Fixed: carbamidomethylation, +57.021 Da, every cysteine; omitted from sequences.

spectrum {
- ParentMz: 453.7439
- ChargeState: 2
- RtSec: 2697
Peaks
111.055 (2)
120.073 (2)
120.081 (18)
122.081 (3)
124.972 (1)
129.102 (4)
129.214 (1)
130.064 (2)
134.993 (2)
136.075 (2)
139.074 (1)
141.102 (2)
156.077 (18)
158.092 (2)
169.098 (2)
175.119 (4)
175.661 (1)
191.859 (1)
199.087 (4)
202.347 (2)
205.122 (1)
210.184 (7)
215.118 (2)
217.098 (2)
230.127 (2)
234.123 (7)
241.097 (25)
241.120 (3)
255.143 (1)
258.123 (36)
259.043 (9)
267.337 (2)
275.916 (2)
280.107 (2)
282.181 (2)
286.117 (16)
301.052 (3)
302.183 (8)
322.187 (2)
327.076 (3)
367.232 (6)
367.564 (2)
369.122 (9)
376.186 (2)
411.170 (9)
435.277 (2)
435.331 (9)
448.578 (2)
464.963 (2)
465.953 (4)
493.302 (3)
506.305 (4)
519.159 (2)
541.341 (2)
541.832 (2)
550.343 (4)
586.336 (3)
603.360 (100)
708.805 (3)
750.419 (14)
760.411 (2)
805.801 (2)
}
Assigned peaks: [(175.119, "y1 +R"), (322.187, "y2 +F"), (435.277, "y3 +I"), (506.305, "y4 +A"), (603.360, "y5 +P"), (302.183, "y5(2+)"), (750.419, "y6 +F"), (158.092, "y1-NH3"), (586.336, "y5-NH3"), (286.117, "b2-H2O"), (141.102, "PA-CO internal"), (169.098, "PA internal"), (282.181, "PAI internal"), (120.081, "imm. F")]
Top candidate: (+42.01)-NFPAIFR
Conf.: very high
PTMs: acetylation on the N-terminus | Elemental formula: C44H63N11O10 | Matched intensity: 45% | Bonds covered: 6 of 6 | Protein's organism: Homo sapiens | Neutral mass: 905.473 Da | Stretches of unproven order: none

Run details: Sample organism: Homo sapiens. Cleaved with trypsin. Fragmentation: HCD.